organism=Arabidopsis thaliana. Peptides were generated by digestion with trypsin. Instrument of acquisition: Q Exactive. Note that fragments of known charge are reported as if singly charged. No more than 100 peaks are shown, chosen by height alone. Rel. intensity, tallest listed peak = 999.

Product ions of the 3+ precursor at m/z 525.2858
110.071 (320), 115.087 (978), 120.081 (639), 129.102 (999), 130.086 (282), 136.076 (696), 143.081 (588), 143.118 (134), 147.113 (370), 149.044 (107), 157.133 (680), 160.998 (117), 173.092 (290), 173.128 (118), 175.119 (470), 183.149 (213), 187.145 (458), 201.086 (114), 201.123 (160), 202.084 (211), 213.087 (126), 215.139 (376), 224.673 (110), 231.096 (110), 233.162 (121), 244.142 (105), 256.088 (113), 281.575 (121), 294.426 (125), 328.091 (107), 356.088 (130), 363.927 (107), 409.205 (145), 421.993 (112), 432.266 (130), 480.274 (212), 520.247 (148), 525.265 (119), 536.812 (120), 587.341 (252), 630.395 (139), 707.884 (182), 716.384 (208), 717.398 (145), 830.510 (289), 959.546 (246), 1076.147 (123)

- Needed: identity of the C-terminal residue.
  Lysine [K].

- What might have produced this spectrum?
  1. AAEETIESLKNQLK: almost certain

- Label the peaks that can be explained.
  147.11 is y1 +K; 630.40 is y5; 830.51 is y7 +SL; 959.55 is y8 +E; 480.27 is y8 2+; 536.81 is y9 2+ +I; 587.34 is y10 2+ +T; 716.38 is y12 2+ +EE; 143.08 is b2 +AA; 129.10 is y1-H2O; 130.09 is y1-NH3; 707.88 is y12-NH3 2+; 115.09 is a2

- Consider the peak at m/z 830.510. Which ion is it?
  The ion observed at m/z 830.510 is y7. It represents the last 7 residues (SLKNQLK), charge 1+.